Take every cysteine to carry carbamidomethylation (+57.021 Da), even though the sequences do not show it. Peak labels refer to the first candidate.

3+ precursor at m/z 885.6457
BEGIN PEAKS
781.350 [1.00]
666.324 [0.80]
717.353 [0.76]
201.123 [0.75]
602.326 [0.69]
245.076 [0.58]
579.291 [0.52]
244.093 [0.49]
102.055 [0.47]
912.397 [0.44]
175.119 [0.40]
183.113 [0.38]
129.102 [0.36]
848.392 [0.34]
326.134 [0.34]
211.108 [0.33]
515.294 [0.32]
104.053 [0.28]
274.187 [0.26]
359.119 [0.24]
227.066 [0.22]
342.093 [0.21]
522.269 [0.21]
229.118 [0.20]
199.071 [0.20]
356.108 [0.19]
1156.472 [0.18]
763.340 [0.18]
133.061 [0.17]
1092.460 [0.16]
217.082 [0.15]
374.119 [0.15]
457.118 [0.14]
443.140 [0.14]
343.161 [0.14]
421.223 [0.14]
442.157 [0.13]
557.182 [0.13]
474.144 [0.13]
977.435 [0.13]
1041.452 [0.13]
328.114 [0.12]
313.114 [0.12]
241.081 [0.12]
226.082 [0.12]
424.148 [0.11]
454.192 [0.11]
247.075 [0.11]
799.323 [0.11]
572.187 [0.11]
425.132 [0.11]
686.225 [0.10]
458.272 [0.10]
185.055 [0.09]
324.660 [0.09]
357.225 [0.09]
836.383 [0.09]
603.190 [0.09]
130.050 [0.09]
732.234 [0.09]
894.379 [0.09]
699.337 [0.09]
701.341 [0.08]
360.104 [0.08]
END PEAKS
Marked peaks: 102.055 a1, 104.053 imm M, 175.119 y1, 201.123 a2, 211.108 b2-H2O, 217.082 int DE-CO, 227.066 int DE-H2O, 229.118 b2, 244.093 int DQ, 245.076 int DE, 247.075 int MD, 274.187 y2, 324.660 y6-H2O 2+, 326.134 b3-H2O, 342.093 int DDE-H2O, 343.161 int VDQ, 356.108 int DEE-H2O, 357.225 y3-CH4SO, 359.119 int DQD, 360.104 int DDE, 374.119 int DEE, 421.223 y3, 454.192 b4-H2O, 458.272 y4-CH4SO, 474.144 int DQDD, 515.294 y5-CH4SO, 522.269 y4, 579.291 y5, 602.326 y6-CH4SO, 666.324 y6, 717.353 y7-CH4SO, 763.340 y7-H2O, 781.350 y7, 848.392 y8-CH4SO, 894.379 y8-H2O, 912.397 y8, 977.435 y9-CH4SO, 1092.460 y10-CH4SO
Top hit: EVDQDDEENS(ph)EEDEMDSGTM(ox)VR
Match probability: 99%
PTMs: phosphorylation on S10 and oxidation on M20; Elemental formula: C97H152N27O54PS2; Calculated monoisotopic mass: 2653.9157 Da; Precursor error: -0.2 ppm; Backbone bonds with an ion: 9 of 21; From protein: Serine/threonine-protein kinase 4 (STK4, Q13043); Location: 311-332; Measured neutral mass: 2653.915 Da

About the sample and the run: The sample comes from Homo sapiens. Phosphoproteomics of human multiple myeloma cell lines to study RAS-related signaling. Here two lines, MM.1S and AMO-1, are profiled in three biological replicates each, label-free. Sample details: health: multiple myeloma; strain: AMO-1; extract: phosphopeptide enrichment (Fe3+-IMAC). The peptides result from digestion with trypsin. Acquisition: HCD on Q Exactive Plus.